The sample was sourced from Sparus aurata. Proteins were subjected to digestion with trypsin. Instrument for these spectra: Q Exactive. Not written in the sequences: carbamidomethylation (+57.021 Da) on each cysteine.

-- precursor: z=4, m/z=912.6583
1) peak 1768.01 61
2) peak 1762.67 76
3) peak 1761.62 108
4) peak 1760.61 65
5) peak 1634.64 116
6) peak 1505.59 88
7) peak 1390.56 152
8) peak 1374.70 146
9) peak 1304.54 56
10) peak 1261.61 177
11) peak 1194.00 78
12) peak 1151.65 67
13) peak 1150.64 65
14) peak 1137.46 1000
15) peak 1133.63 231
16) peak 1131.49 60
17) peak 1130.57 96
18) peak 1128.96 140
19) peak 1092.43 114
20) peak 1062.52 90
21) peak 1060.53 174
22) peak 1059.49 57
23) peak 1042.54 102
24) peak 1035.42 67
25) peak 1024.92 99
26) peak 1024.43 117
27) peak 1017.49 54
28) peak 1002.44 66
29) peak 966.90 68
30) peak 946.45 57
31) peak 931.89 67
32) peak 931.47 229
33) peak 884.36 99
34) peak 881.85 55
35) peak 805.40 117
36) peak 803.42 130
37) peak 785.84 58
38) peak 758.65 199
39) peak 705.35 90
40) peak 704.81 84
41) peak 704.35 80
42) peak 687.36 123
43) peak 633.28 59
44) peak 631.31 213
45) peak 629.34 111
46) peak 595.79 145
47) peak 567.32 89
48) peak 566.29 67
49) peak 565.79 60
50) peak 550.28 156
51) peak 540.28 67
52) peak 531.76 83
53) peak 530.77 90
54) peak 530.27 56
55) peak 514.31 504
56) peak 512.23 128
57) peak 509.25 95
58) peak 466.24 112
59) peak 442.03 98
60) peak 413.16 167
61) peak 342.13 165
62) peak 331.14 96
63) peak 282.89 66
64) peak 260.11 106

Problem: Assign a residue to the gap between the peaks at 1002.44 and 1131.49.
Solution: A difference of 129.05 is observed; it matches glutamate (E), residue mass 129.04.

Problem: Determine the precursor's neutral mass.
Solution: 3646.604 Da, calculated as (m/z − 1.00728) × 4.

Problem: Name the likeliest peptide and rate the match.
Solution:
* MLPHAPGVQMQAIPEDAVQEDSGDEEEDDPNKR, near certain

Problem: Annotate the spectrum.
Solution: 514.31 (y4) | 629.34 (y5) | 1002.44 (y8) | 1131.49 (y9) | 1390.56 (y12) | 1505.59 (y13) | 1634.64 (y14) | 1762.67 (y15) | 881.85 (y15^2) | 966.90 (y17^2) | 1137.46 (y20^2) | 758.65 (y20^3) | 1194.00 (y21^2) | 550.28 (b5) | 704.35 (b7) | 803.42 (b8) | 931.47 (b9) | 466.24 (b9^2) | 1062.52 (b10) | 531.76 (b10^2) | 595.79 (b11^2) | 1261.61 (b12) | 631.31 (b12^2) | 1374.70 (b13) | 1128.96 (y20-17^2) | 260.11 (QM internal) | 331.14 (MQA internal) | 342.13 (PED internal) | 413.16 (PEDA internal) | 512.23 (PEDAV internal)

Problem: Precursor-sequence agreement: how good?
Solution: Compared with the calculated m/z (912.6611), the error amounts to -3.0 ppm.